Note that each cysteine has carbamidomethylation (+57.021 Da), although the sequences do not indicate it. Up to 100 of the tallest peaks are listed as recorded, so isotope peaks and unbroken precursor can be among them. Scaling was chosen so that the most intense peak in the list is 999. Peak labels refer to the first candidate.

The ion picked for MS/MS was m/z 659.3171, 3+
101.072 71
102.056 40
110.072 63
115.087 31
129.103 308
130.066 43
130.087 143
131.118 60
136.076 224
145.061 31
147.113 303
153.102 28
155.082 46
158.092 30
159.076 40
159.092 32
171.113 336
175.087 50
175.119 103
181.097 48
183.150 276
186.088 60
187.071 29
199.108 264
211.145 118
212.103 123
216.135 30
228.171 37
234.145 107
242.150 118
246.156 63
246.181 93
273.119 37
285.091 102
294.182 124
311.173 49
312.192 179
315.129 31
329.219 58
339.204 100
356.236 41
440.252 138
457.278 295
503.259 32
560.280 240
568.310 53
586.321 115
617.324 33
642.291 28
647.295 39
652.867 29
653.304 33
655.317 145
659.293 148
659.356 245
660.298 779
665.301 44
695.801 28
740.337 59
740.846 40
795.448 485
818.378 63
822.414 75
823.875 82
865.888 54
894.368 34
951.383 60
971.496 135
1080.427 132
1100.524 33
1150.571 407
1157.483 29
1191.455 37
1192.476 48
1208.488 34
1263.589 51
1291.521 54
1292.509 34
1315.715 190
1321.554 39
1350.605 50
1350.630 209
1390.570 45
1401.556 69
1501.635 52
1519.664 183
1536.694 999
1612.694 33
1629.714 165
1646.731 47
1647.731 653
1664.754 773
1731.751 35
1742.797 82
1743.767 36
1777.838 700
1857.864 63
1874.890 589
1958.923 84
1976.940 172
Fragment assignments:
  101.072 Imm-Q
  102.056 Imm-E
  129.103 y1-18
  130.087 y1-17
  136.076 Imm-Y
  147.113 y1
  158.092 QG-28 internal
  159.076 GE-28 internal
  171.113 a2
  181.097 b2-18
  183.150 PL-28 internal
  186.088 QG internal
  187.071 GE internal
  199.108 b2
  211.145 PL internal
  212.103 PN internal
  228.171 y2-18
  242.150 LQ internal
  246.181 y2
  294.182 b3-18
  311.173 PNV internal
  312.192 b3
  315.129 QGE internal
  339.204 PLQ internal
  440.252 b4
  457.278 y4
  568.310 y5-18
  586.321 y5
  740.337 y12(2+)
  823.875 y14-18(2+)
  865.888 b15(2+)
  971.496 y8
  1263.589 y10
  1350.630 y11
  1519.664 b13
  1536.694 y13
  1646.731 y14-18
  1647.731 y14-17
  1664.754 y14
  1777.838 y15
  1857.864 y16-17
  1874.890 y16
Assignment: TPLQGESYENRDEPNVK
Assignment confidence: 99%
Modifications: none; Theoretical neutral mass: 1974.9283 Da; Backbone bonds with an ion: 12 of 16; Species: Trypanosoma brucei; Stretches of unproven order: Y8-E9, N10-D12, P14-N15

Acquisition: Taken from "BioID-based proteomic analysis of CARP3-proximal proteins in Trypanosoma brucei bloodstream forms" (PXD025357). Sample: Trypanosoma brucei. The sample: material: cells; time: bloodstream form. Protein cleavage by trypsin. Spectra from Q Exactive. Note that fragments of known charge are reported as if singly charged.